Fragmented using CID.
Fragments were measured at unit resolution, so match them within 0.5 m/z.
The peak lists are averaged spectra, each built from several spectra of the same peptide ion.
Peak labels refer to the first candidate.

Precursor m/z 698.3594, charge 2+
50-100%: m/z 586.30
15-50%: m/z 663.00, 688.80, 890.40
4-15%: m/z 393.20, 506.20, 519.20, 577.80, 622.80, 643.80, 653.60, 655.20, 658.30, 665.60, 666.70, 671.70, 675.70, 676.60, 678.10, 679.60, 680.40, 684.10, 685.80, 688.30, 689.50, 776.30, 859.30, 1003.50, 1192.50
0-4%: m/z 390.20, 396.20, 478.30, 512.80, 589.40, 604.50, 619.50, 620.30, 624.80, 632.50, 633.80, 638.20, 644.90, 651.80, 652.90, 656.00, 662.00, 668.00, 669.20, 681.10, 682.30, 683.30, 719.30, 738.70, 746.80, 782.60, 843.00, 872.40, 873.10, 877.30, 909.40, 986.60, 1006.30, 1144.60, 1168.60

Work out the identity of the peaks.
586.30 = y(12)^2 | 890.40 = y(9) | 689.50 = prec-H2O^2 | 776.30 = y(8) | 506.20 = b(5) | 1192.50 = b(12) | 1003.50 = y(10) | 393.20 = b(4) | 519.20 = y(5) | 478.30 = a(5) | 877.30 = b(9) | 620.30 = b(6) | 872.40 = y(9)-H2O | 390.20 = y(4)

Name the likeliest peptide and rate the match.
Q[Gln->pyro-Glu]IPAINGSIEGEGK
Certainty: firm, 99%

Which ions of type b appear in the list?
b4, b5, b6, b9 and b12.

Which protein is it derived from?
Probable dihydrolipoyllysine-residue succinyltransferase component of 2-oxoglutarate dehydrogenase complex, mitochondrial (kgd2, O94681), residues 292 to 305.

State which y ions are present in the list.
y4, y5, y8, y9, y10 and y12.

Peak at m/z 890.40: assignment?
Assignment for m/z 890.40: y(9), i.e. the last 9 residues (NGSIEGEGK), charge 1+.